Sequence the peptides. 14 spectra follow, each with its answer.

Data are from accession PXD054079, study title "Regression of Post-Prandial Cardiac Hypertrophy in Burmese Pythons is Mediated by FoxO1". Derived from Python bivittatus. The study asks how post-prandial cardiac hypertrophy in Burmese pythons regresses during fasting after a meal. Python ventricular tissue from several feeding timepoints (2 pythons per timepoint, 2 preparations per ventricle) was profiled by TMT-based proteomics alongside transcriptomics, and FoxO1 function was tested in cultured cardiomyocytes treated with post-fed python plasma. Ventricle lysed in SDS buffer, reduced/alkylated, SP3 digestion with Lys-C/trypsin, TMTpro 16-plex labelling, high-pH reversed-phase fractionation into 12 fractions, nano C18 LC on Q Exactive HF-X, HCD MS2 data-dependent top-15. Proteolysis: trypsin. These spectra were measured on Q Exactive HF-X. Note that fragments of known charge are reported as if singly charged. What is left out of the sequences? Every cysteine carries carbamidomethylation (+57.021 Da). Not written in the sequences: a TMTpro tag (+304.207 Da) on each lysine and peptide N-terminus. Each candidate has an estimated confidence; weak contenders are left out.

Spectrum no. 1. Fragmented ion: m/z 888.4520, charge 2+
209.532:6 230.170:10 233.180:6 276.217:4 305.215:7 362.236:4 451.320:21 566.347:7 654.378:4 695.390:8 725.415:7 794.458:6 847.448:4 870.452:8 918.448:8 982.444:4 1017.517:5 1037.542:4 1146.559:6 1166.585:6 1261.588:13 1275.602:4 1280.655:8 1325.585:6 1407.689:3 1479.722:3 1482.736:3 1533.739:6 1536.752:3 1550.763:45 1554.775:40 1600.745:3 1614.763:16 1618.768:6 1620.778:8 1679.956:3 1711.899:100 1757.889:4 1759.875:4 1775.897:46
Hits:
- GM[+15.9949]TENEVEDK, fairly confident
Mods: oxidation on M2
Elemental formula: C61[13C]14H124N14[15N]4O28S
Intensity explained: 33%
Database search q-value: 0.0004
Protein's organism: Python bivittatus
What each peak is: y1 = 451.32, y2 = 566.35, y3 = 695.39, y4 = 794.46, y6 = 1037.54, y7 = 1166.59, b1 = 362.24, b6 = 982.44, b9 = 1325.59, b6-CH4SO = 918.45, b7-CH4SO = 1017.52, b8-CH4SO = 1146.56, b9-CH4SO = 1261.59, precursor = 1775.90, whole tag = 305.22

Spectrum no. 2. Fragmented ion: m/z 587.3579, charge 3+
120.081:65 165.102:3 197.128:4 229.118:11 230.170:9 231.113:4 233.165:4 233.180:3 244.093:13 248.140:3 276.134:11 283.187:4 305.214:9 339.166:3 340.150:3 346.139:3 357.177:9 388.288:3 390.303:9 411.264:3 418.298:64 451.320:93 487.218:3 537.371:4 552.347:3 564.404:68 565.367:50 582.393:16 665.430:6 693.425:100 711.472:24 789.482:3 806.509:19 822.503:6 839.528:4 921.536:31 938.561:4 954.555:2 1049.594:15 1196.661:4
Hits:
- IFQLDQFLK, confident
Mods: only the fixed ones
Elemental formula: C72[13C]14H136N14[15N]4O20
Intensity explained: 90%
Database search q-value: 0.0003
Protein's organism: Python bivittatus
What each peak is: y1 = 451.32, y2 = 564.40, y3 = 711.47, y4 = 839.53, y5 = 954.56, b1 = 418.30, b2 = 565.37, b3 = 693.43, b4 = 806.51, b5 = 921.54, b6 = 1049.59, b7 = 1196.66, y4-NH3 = 822.50, b4-NH3 = 789.48, a1 = 390.30, a2 = 537.37, a3 = 665.43, internal LD = 229.12, internal DQ = 244.09, internal FQ-CO = 248.14, internal FQ = 276.13, internal QLD = 357.18, Imm-F = 120.08, whole tag = 305.21

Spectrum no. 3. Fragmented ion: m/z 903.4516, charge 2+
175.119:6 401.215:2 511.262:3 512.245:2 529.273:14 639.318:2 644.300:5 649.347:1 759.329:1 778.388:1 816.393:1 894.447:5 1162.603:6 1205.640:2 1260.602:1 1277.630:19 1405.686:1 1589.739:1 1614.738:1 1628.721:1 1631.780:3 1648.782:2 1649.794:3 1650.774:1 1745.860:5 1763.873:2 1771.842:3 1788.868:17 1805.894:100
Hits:
- SQEELRDDQPER, confident
Mods: only the fixed ones
Elemental formula: C67[13C]7H121N21[15N]2O29
Intensity explained: 82%
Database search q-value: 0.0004
Protein's organism: Python bivittatus
What each peak is: y1 = 175.12, y3 = 401.22, y4 = 529.27, y5 = 644.30, y6 = 759.33, b3 = 649.35, b4 = 778.39, b7 = 1162.60, b8 = 1277.63, b8++ = 639.32, b9 = 1405.69, b11 = 1631.78, b11++ = 816.39, y4-H2O = 511.26, y4-NH3 = 512.25, b8-NH3 = 1260.60, precursor-H2O++ = 894.45, precursor = 1805.89

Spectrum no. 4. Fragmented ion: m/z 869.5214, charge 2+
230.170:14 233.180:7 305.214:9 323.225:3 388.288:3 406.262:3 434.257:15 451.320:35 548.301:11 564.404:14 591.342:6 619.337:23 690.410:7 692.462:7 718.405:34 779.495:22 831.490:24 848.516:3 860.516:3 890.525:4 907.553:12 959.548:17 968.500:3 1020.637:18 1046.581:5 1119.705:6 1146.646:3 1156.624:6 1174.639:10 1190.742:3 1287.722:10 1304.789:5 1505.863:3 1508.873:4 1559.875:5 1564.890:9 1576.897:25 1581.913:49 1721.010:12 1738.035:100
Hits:
- ENAVLQSQIK, confident
Mods: only the fixed ones
Elemental formula: C64[13C]14H134N16[15N]4O23
Intensity explained: 75%
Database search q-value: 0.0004
Protein's organism: Python bivittatus
What each peak is: y1 = 451.32, y2 = 564.40, y3 = 692.46, y4 = 779.50, y5 = 907.55, y6 = 1020.64, y7 = 1119.71, y8 = 1190.74, y9 = 1304.79, b1 = 434.26, b2 = 548.30, b3 = 619.34, b4 = 718.41, b5 = 831.49, b6 = 959.55, b7 = 1046.58, b8 = 1174.64, b9 = 1287.72, y5-NH3 = 890.53, b8-H2O = 1156.62, a1 = 406.26, a3 = 591.34, a4 = 690.41, a8 = 1146.65, precursor-H2O++ = 860.52, precursor = 1738.04, whole tag = 305.21

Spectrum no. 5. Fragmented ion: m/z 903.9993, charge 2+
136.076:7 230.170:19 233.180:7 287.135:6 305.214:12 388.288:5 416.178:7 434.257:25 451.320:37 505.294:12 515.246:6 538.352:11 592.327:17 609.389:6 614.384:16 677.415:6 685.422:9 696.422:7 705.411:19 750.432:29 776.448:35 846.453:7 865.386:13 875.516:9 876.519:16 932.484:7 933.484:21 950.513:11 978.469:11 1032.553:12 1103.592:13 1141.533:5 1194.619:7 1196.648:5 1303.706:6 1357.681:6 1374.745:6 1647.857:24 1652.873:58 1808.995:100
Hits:
- EASLAVSCAYK, confident
Mods: only the fixed ones
Elemental formula: C67[13C]14H133N15[15N]4O24S
Intensity explained: 33%
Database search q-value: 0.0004
Protein's organism: Python bivittatus
What each peak is: y1 = 451.32, y2 = 614.38, y3 = 685.42, y5 = 932.48, b1 = 434.26, b2 = 505.29, b3 = 592.33, b4 = 705.41, b5 = 776.45, b6 = 875.52, a4 = 677.42, Imm-Y = 136.08, whole tag = 305.21

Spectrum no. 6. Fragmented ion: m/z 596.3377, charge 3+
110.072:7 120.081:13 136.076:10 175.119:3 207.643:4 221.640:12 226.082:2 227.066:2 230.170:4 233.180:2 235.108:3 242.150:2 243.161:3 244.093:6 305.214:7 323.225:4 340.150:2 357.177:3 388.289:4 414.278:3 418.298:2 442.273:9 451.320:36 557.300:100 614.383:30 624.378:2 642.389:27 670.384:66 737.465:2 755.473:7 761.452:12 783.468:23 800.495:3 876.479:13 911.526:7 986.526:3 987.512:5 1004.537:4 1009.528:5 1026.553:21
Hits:
- HDLLQDFYK, confident
Mods: only the fixed ones
Elemental formula: C71[13C]14H129N15[15N]4O22
Intensity explained: 91%
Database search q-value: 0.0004
Protein's organism: Python bivittatus
What each peak is: y1 = 451.32, y2 = 614.38, y3 = 761.45, y4 = 876.48, y5 = 1004.54, b1 = 442.27, b1++ = 221.64, b2 = 557.30, b3 = 670.38, b4 = 783.47, b5 = 911.53, b6 = 1026.55, y5-H2O = 986.53, y5-NH3 = 987.51, b6-NH3 = 1009.53, a1 = 414.28, a3 = 642.39, a4 = 755.47, internal LQ = 242.15, internal QD = 244.09, internal LQD = 357.18, Imm-H = 110.07, Imm-F = 120.08, Imm-Y = 136.08, whole tag = 305.21

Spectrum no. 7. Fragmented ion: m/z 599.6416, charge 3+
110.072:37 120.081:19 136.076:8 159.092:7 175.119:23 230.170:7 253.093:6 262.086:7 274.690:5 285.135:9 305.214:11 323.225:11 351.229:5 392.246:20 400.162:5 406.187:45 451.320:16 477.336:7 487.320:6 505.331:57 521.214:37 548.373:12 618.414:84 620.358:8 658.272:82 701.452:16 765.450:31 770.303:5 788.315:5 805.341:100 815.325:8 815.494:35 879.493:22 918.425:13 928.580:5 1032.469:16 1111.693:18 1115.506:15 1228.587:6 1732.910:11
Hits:
- SLLM[+15.9949]NIFHDACR, confident
Mods: oxidation on M4
Elemental formula: C71[13C]7H126N20[15N]2O22S2
Intensity explained: 86%
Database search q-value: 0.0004
Protein's organism: Python bivittatus
What each peak is: y1 = 175.12, y3 = 406.19, y4 = 521.21, y5 = 658.27, y6 = 805.34, y7 = 918.43, y8 = 1032.47, b1 = 392.25, b2 = 505.33, b3 = 618.41, b4 = 765.45, b5 = 879.49, y6-NH3 = 788.32, y9-CH4SO = 1115.51, y10-CH4SO = 1228.59, b2-H2O = 487.32, b4-CH4SO = 701.45, b5-CH4SO = 815.49, b6-CH4SO = 928.58, a2 = 477.34, internal HD = 253.09, internal M[+15.9949]N = 262.09, internal FH = 285.14, internal FHD = 400.16, Imm-H = 110.07, Imm-F = 120.08, whole tag = 305.21

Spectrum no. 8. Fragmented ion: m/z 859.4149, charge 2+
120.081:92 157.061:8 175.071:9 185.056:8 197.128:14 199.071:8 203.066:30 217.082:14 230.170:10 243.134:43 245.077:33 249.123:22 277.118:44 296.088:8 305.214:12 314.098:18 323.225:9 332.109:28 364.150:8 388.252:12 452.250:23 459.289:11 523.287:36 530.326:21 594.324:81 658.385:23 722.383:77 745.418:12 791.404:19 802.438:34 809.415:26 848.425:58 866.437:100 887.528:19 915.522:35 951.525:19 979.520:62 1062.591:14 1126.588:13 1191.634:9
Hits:
- M[+15.9949]AAQSGLFESDEL, confident
Mods: oxidation on M1
Elemental formula: C67[13C]7H117N15[15N]2O27S
Intensity explained: 93%
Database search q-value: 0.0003
Protein's organism: Python bivittatus
What each peak is: b1 = 452.25, b2 = 523.29, b3 = 594.32, b4 = 722.38, b5 = 809.42, b6 = 866.44, b7 = 979.52, b8 = 1126.59, y2-H2O = 243.13, b2-CH4SO = 459.29, b3-CH4SO = 530.33, b4-CH4SO = 658.39, b5-CH4SO = 745.42, b5-H2O = 791.40, b6-CH4SO = 802.44, b6-H2O = 848.43, b7-CH4SO = 915.52, b8-CH4SO = 1062.59, b9-CH4SO = 1191.63, a7 = 951.53, internal SD-CO = 175.07, internal SD-H2O = 185.06, internal ES-H2O = 199.07, internal SD = 203.07, internal ES = 217.08, internal DE = 245.08, internal FE-CO = 249.12, internal FE = 277.12, internal ESD-H2O = 314.10, internal ESD = 332.11, internal FES = 364.15, Imm-F = 120.08, whole tag = 305.21

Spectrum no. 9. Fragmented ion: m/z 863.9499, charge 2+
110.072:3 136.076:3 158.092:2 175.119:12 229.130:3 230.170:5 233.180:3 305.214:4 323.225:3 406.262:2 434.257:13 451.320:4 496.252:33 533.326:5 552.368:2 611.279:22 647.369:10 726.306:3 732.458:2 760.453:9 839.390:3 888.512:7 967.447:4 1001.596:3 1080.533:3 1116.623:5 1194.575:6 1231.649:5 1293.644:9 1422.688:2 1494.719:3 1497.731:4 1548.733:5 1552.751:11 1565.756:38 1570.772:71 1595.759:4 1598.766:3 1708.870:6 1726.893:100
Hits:
- EVNIQLDDSYAR, confident
Mods: only the fixed ones
Elemental formula: C68[13C]7H120N18[15N]2O26
Intensity explained: 62%
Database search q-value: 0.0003
Protein's organism: Python bivittatus
What each peak is: y1 = 175.12, y4 = 496.25, y5 = 611.28, y6 = 726.31, y7 = 839.39, y8 = 967.45, y9 = 1080.53, y10 = 1194.58, y11 = 1293.64, b1 = 434.26, b2 = 533.33, b3 = 647.37, b4 = 760.45, b5 = 888.51, b6 = 1001.60, b7 = 1116.62, b8 = 1231.65, y1-NH3 = 158.09, y2-NH3 = 229.13, a1 = 406.26, a4 = 732.46, precursor = 1726.89, Imm-Y = 136.08, whole tag = 305.21

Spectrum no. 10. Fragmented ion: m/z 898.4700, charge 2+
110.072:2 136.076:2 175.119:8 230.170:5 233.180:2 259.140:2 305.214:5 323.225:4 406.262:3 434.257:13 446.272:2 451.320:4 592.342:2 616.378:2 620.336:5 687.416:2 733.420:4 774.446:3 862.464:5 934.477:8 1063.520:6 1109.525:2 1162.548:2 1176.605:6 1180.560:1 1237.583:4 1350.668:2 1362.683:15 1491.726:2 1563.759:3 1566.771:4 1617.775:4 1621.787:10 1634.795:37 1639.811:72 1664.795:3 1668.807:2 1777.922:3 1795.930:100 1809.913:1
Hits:
- EWLECSAGIGLTR, confident
Mods: only the fixed ones
Elemental formula: C72[13C]7H127N19[15N]2O24S
Intensity explained: 55%
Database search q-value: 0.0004
Protein's organism: Python bivittatus
What each peak is: y1 = 175.12, y4 = 446.27, y6 = 616.38, y7 = 687.42, y8 = 774.45, y9 = 934.48, y10 = 1063.52, y11 = 1176.61, y12 = 1362.68, b1 = 434.26, b2 = 620.34, b3 = 733.42, b4 = 862.46, b6 = 1109.53, b7 = 1180.56, b8 = 1237.58, b9 = 1350.67, y2-NH3 = 259.14, b7-H2O = 1162.55, a1 = 406.26, a2 = 592.34, precursor = 1795.93, whole tag = 305.21

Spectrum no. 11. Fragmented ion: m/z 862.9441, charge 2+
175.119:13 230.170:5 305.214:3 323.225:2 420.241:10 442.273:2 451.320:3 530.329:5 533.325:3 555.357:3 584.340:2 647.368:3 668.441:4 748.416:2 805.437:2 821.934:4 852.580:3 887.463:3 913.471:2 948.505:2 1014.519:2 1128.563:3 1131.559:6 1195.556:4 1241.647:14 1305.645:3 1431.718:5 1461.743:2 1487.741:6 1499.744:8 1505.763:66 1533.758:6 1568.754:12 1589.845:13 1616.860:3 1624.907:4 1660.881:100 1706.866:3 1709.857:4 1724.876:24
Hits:
- DLNTGM[+15.9949]NEILER, fairly confident
Mods: oxidation on M6
Elemental formula: C65[13C]7H122N18[15N]2O26S
Intensity explained: 27%
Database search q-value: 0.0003
Protein's organism: Python bivittatus
What each peak is: y1 = 175.12, y4 = 530.33, y11 = 1305.65, b1 = 420.24, b2 = 533.33, b3 = 647.37, b4 = 748.42, b5 = 805.44, b8 = 1195.56, y8-CH4SO = 913.47, y9-CH4SO = 1014.52, y10-CH4SO = 1128.56, y11-CH4SO = 1241.65, b8-CH4SO = 1131.56, precursor = 1724.88, whole tag = 305.21

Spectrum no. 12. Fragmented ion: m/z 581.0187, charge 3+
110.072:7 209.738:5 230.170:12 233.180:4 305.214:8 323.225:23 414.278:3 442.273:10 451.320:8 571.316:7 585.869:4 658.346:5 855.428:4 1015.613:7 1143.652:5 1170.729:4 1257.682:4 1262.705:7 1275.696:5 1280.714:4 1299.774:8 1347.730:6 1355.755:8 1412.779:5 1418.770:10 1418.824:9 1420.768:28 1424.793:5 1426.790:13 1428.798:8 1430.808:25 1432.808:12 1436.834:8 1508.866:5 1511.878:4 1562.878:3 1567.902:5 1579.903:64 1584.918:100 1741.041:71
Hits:
- HTDEAKK, fairly confident
Mods: only the fixed ones
Elemental formula: C58[13C]21H132N14[15N]6O22
Intensity explained: 22%
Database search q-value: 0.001
Protein's organism: Python bivittatus
What each peak is: y1 = 451.32, y6 = 1299.77, b1 = 442.27, b3 = 658.35, a1 = 414.28, precursor = 1741.04, Imm-H = 110.07, whole tag = 305.21

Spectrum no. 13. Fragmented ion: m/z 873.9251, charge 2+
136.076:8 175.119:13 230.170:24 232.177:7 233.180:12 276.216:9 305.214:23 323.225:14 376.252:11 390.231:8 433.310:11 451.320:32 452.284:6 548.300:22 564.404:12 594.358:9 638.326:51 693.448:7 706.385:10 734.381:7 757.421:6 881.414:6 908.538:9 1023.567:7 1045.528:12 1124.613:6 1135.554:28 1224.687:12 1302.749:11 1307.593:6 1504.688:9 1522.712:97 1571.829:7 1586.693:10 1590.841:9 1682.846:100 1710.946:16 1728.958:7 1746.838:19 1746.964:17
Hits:
- AGDWM[+15.9949]IDYVSNR, confident
Mods: oxidation on M5
Elemental formula: C70[13C]7H116N18[15N]2O24S
Intensity explained: 30%
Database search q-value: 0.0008
Protein's organism: Python bivittatus
What each peak is: y1 = 175.12, y5 = 638.33, b1 = 376.25, b3 = 548.30, b4 = 734.38, b5 = 881.41, y9-CH4SO = 1135.55, b7-CH4SO = 1045.53, a4 = 706.39, precursor = 1746.84, Imm-Y = 136.08, whole tag = 305.21

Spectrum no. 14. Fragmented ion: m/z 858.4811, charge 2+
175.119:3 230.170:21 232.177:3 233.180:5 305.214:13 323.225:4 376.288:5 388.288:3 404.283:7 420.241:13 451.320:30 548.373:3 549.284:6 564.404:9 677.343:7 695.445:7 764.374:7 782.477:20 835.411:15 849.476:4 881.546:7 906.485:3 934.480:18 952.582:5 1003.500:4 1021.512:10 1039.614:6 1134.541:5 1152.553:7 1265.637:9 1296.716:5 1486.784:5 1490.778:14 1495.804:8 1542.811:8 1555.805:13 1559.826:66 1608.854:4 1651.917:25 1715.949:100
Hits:
- DEQSAVSMLK, confident
Mods: only the fixed ones
Elemental formula: C61[13C]14H128N14[15N]4O24S
Intensity explained: 61%
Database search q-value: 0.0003
Protein's organism: Python bivittatus
What each peak is: y1 = 451.32, y2 = 564.40, y3 = 695.45, y4 = 782.48, y5 = 881.55, y6 = 952.58, y7 = 1039.61, y9 = 1296.72, b1 = 420.24, b2 = 549.28, b3 = 677.34, b4 = 764.37, b5 = 835.41, b6 = 934.48, b7 = 1021.51, b8 = 1152.55, b9 = 1265.64, b7-H2O = 1003.50, b8-H2O = 1134.54, a6 = 906.49, precursor-H2O++ = 849.48, precursor = 1715.95, whole tag = 305.21